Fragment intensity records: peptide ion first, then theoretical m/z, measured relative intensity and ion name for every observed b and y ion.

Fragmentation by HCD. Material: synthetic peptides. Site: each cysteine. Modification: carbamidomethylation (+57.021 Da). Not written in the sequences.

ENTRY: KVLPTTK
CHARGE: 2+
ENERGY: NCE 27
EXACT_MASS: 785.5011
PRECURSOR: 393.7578
559.3450 [999] "y5"
446.2609 [887] "y4"
658.4134 [842] "y6"
147.1128 [459] "y1"
248.1605 [287] "y2"
228.1707 [66] "b2"
349.2082 [61] "y3"

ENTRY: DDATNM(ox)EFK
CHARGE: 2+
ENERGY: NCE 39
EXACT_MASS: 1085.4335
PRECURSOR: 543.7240
231.0612 [999] "b2"
147.1128 [399] "y1"
294.1812 [386] "y2"
684.3021 [240] "y5"
785.3498 [206] "y6"
302.0983 [140] "b3"
570.2592 [140] "y4"
423.2238 [106] "y3"
856.3869 [97] "y7"
403.1460 [24] "b4"
393.1786 [21] "y6++"

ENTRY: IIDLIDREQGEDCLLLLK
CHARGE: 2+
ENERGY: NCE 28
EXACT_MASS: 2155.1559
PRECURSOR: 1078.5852
835.9064 [999] "b14++"
779.3643 [991] "b13++"
907.9877 [969] "y15++"
892.4484 [836] "b15++"
260.1969 [667] "y2"
373.2809 [597] "y3"
737.3901 [535] "y12++"
759.4797 [483] "y6"
1397.6907 [481] "b12"
948.9904 [332] "b16++"
147.1128 [300] "y1"
1096.5997 [286] "b9"
486.3650 [254] "y4"
1060.5707 [180] "y9"
968.5411 [174] "b8"
1282.6637 [173] "b11"
1783.8895 [164] "b15"
455.2864 [143] "b4"
227.1754 [136] "b2"
342.2024 [134] "b3"
1670.8054 [117] "b14"
874.5067 [114] "y7"
1896.9735 [103] "b16"
699.3490 [101] "b12++"
1557.7213 [101] "b13"
965.5012 [95] "y16++"
683.3974 [95] "b6"
1188.6293 [50] "y10"
839.4985 [48] "b7"
1005.5325 [45] "b17++"
599.4490 [43] "y5"
568.3705 [40] "b5"

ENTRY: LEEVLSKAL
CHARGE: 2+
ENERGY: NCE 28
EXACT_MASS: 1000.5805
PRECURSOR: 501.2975
243.1339 [999] "b2"
759.4611 [797] "y7"
531.3501 [529] "y5"
418.2660 [423] "y4"
372.1765 [418] "b3"
630.4185 [326] "y6"
888.5037 [223] "y8"
331.2340 [182] "y3"
471.2449 [165] "b4"
870.4931 [132] "b8"
132.1019 [103] "y1"
203.1390 [93] "y2"
584.3290 [50] "b5"
444.7555 [44] "y8++"
435.7502 [43] "b8++"
266.1787 [36] "y5++"
671.3610 [31] "b6"
799.4560 [28] "b7"
315.7129 [17] "y6++"
380.2342 [9] "y7++"

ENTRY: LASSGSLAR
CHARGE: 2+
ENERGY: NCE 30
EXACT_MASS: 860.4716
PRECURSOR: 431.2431
677.3577 [999] "y7"
748.3948 [347] "y8"
185.1284 [329] "b2"
590.3256 [224] "y6"
503.2936 [220] "y5"
175.1190 [74] "y1"
446.2722 [57] "y4"
272.1605 [35] "b3"
246.1561 [22] "y2"
359.2401 [22] "y3"
339.1825 [10] "y7++"
295.6665 [9] "y6++"

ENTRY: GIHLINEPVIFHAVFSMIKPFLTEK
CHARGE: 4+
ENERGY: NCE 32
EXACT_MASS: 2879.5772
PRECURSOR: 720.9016
720.4020 [999] "y12++"
721.4012 [755] "b13++"
734.4083 [69] "y6"
171.1128 [36] "b2"
147.1128 [32] "y1"
308.1717 [24] "b3"
824.4500 [23] "y14++"
777.4254 [19] "b7"
897.9842 [18] "y15++"
862.5033 [18] "y7"
716.3993 [15] "b19+++"
954.5262 [15] "y16++"
1052.5868 [14] "y18++"
421.2558 [14] "b4"
973.5466 [14] "b9"
975.5873 [13] "y8"
887.9856 [11] "b16++"
755.9205 [10] "y13++"
598.9919 [10] "y15+++"
702.0603 [10] "y18+++"
637.3555 [10] "y5"
534.3398 [8] "b5"
1004.0604 [7] "y17++"
549.9691 [7] "y14+++"
367.7078 [7] "y6++"
1106.6278 [7] "y9"
670.8678 [6] "y11++"
770.9354 [6] "b14++"
1193.6599 [6] "y10"
276.1554 [6] "y2"
431.7553 [6] "y7++"
1086.6306 [5] "b10"
1230.6716 [5] "y21++"
597.3336 [5] "y10++"
835.4677 [4] "b22+++"

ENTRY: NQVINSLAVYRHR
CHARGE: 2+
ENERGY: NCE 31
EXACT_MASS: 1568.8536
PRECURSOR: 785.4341
243.1088 [999] "b2"
175.1190 [893] "y1"
342.1772 [690] "b3"
1395.7491 [386] "b12"
312.1779 [259] "y2"
1115.6068 [193] "y9"
1258.6902 [146] "b11"
664.3833 [142] "y11++"
1228.6909 [116] "y10"
455.2613 [106] "b4"
801.4478 [106] "y6"
614.8491 [96] "y10++"
728.4126 [86] "y12++"
1001.5639 [85] "y8"
1327.7593 [82] "y11"
558.3071 [78] "y9++"
631.3423 [51] "y4"
769.4203 [45] "b7"
468.2790 [45] "y3"
914.5319 [45] "y7"
501.2856 [44] "y8++"
457.7696 [39] "y7++"
730.4107 [36] "y5"

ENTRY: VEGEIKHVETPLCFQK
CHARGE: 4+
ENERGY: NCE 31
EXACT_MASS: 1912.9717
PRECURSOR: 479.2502
582.2704 [999] "y4"
561.7931 [414] "b10++"
229.1183 [380] "b2"
422.2398 [319] "y3"
396.7073 [170] "y6++"
792.4073 [157] "y6"
147.1128 [155] "y1"
511.2693 [148] "b9++"
793.4203 [144] "b7"
695.3545 [130] "y5"
275.1714 [120] "y2"
397.2138 [120] "b7++"
407.2154 [114] "b11+++"
610.3195 [108] "b11++"
291.6389 [64] "y4++"
446.7480 [56] "b8++"
415.1823 [48] "b4"
561.2866 [47] "y9++"
286.1397 [44] "b3"
666.8615 [44] "b12++"
893.4550 [39] "y7"
447.2311 [38] "y7++"
374.8645 [34] "b10+++"
498.2537 [28] "b13+++"
1122.5790 [28] "b10"
1021.5313 [23] "b9"
211.6235 [22] "y3++"
892.4887 [21] "b8"
1022.4976 [20] "y8"
746.8768 [17] "b13++"
562.6275 [16] "y14+++"
528.2664 [14] "b5"
341.1819 [13] "b9+++"
629.8161 [9] "y10++"

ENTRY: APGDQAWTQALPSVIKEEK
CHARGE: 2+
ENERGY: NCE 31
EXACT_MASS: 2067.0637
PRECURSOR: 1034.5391
929.5302 [999] "y8"
1342.7577 [404] "y12"
469.2041 [390] "b5"
533.2930 [371] "y4"
1026.4640 [285] "b10"
1113.6514 [256] "y10"
646.3770 [252] "y5"
540.2413 [246] "b6"
1528.8369 [224] "y13"
726.3206 [210] "b7"
1139.5480 [195] "b11"
1042.6143 [189] "y9"
341.1456 [186] "b4"
955.4268 [155] "b9"
405.1980 [153] "y3"
999.0206 [119] "y18++"
276.1554 [118] "y2"
1599.8740 [113] "y14"
1241.7100 [101] "y11"
169.0972 [85] "b2"
147.1128 [77] "y1"
827.3682 [66] "b8"
745.4454 [49] "y6"
226.1186 [45] "b3"
896.9650 [44] "b17++"
832.4775 [40] "y7"
961.4863 [37] "b18++"
864.4700 [28] "y15++"

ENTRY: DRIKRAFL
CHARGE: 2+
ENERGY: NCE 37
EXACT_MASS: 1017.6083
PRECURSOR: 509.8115
452.2980 [999] "y7++"
747.4875 [263] "y6"
634.4035 [248] "y5"
444.2641 [187] "b7++"
132.1019 [136] "y1"
335.2114 [123] "b5++"
279.1703 [89] "y2"
370.7299 [88] "b6++"
272.1353 [84] "b2"
506.3085 [66] "y4"
513.3143 [64] "b4"

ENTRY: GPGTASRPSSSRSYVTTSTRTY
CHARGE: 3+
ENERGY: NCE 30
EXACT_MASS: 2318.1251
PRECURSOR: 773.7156
846.9130 [999] "y15++"
846.9186 [999] "b17++"
571.2891 [695] "b12++"
829.4050 [618] "y7"
627.3209 [464] "b7"
283.1288 [277] "y2"
928.4734 [265] "y8"
728.3574 [251] "y6"
155.0815 [224] "b2"
1178.5688 [216] "y10"
745.8710 [202] "b15++"
614.8051 [189] "b13++"
696.3367 [183] "b14++"
182.0812 [175] "y1"
313.1506 [133] "b4"
212.1030 [132] "b3"
384.1878 [107] "b5"

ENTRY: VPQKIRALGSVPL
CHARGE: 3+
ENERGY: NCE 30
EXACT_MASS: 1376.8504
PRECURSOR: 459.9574
229.1547 [999] "y2"
525.8246 [690] "b10++"
575.3588 [313] "b11++"
1050.6418 [65] "b10"
197.1284 [47] "b2"
453.7978 [25] "b8++"
482.3085 [23] "b9++"
325.1870 [18] "b3"
453.2820 [17] "b4"
925.5829 [13] "y9"
463.2951 [9] "y9++"
132.1019 [7] "y1"
963.6098 [4] "b9"
397.2558 [4] "b7++"
328.2231 [4] "y3"
361.7372 [3] "b6++"
722.4672 [2] "b6"
623.8851 [1] "b12++"

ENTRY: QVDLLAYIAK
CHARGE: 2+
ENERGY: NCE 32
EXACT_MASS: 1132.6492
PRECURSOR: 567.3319
565.3344 [999] "y5"
678.4185 [794] "y6"
218.1499 [760] "y2"
906.5295 [594] "y8"
494.2973 [404] "y4"
331.2340 [391] "y3"
147.1128 [309] "y1"
228.1343 [186] "b2"
791.5026 [185] "y7"
343.1612 [86] "b3"
1005.5979 [54] "y9"
456.2453 [27] "b4"
640.3665 [15] "b6"
339.7129 [15] "y6++"
916.5139 [14] "b8"
396.2549 [12] "y7++"
803.4298 [10] "b7"
569.3293 [9] "b5"
987.5510 [6] "b9"